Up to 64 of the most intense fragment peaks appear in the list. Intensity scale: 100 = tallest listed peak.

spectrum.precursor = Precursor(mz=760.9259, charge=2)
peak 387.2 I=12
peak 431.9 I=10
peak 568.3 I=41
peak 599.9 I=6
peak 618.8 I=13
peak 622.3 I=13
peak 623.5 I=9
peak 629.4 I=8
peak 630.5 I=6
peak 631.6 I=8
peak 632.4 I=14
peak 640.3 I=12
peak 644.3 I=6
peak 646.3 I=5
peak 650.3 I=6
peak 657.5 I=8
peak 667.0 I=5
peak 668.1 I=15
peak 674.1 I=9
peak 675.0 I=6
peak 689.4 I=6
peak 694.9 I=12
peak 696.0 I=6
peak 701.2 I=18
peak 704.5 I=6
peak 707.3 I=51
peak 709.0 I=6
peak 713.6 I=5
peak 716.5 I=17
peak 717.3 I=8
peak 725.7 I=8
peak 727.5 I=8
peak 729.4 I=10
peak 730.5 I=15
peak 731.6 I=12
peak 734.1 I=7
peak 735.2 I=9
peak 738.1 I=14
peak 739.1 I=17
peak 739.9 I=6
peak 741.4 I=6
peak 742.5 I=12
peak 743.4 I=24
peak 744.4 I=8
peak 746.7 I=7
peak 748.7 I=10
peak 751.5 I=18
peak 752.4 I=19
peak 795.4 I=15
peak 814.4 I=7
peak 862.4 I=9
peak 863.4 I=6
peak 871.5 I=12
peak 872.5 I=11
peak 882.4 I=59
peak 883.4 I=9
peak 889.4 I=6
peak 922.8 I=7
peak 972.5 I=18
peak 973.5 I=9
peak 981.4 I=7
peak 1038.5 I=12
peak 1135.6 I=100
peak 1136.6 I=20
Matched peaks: y5 644.3, y7 814.4, y8 871.5, y10 1135.6, y10^2 568.3, y12^2 668.1, b6 650.3, b7 707.3, b7-18 689.4, a6 622.3, b6-18 or y11^2 632.4, y9 or b10-18 972.5, y10 13C 1136.6
Assignment: SVAQYTGGIIKVER (secure)
PTMs: none
Chemical formula: C67H113N19O21
Calculated monoisotopic mass: 1519.8358 Da
Error: +0.9 ppm
Matched intensity: 36%
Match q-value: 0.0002
Source protein: Mitochondrial-processing peptidase subunit alpha (Pmpca, Q9DC61)
Protein positions: 288-301
Organism: Mus musculus
Measured neutral mass: 1519.837 Da
Residues the ladder does not order: S1-V2, A3-Q4, Y5-T6, G8-I9, I10-R14

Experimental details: Sample: Mus musculus. Sample conditions: material: pulmonary artery smooth muscle cells; genotype: BMPR2 mutant, PERK conditional knockout; treatment: hypoxia. The protease used was trypsin. The mass spectrometer was Orbitrap Fusion ETD. Low-resolution MS/MS; allow 0.5 m/z on fragment masses.